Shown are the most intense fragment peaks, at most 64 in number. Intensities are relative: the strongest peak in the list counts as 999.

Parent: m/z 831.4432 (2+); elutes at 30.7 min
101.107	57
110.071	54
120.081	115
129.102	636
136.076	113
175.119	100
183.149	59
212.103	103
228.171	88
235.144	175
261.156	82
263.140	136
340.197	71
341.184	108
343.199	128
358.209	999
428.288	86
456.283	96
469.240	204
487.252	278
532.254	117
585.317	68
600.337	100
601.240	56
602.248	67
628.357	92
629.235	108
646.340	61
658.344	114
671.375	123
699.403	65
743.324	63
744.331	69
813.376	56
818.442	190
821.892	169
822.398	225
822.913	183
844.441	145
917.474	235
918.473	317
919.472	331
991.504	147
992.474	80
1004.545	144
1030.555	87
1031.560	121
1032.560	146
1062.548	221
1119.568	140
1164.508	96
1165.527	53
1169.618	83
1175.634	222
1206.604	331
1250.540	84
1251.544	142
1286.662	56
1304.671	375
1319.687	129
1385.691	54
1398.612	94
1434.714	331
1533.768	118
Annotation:
261.156 y2+ +NK
358.209 y3+ +P
487.252 y4+ +E
600.337 y5+ +I
671.375 y6+ +A
818.442 y7+ +F
1004.545 y9+ +SV
1119.568 y10+ +D
1206.604 y11+ +S
1319.687 y12+ +L
1434.714 y13+ +D
1533.768 y14+ +V
228.171 b2+ +KV
343.199 b3+ +D
456.283 b4+ +L
658.344 b6+ +SD
844.441 b8+ +SV
991.504 b9+ +F
1062.548 b10+ +A
1175.634 b11+ +I
1304.671 b12+ +E
129.102 y1-H2O+
340.197 y3-H2O+
341.184 y3-NH3+
469.240 y4-H2O+
1286.662 b12-H2O+
101.107 a1+
428.288 a4+
212.103 PN internal
120.081 Imm-F
Interpretation: KVDLSDSVFAIEPNK
Certainty: very strong, 99%
Theoretical neutral mass: 1660.8672 Da; Mass error: +2.8 ppm; Explained intensity: 60%; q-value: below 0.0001; Protein match: Large ribosomal subunit protein uL4 (rplD, F0REZ3); Location: 16-30

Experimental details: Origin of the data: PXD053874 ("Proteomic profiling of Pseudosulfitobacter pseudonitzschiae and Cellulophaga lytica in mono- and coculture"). The study covers Cellulophaga lytica and Pseudosulfitobacter pseudonitzschiae. Sample conditions: material: cells from agar colonies; medium: RMAR agar (1.2% agar). The protein sample was treated with trypsin for digestion. Data were collected with HCD fragmentation on Orbitrap Exploris 480.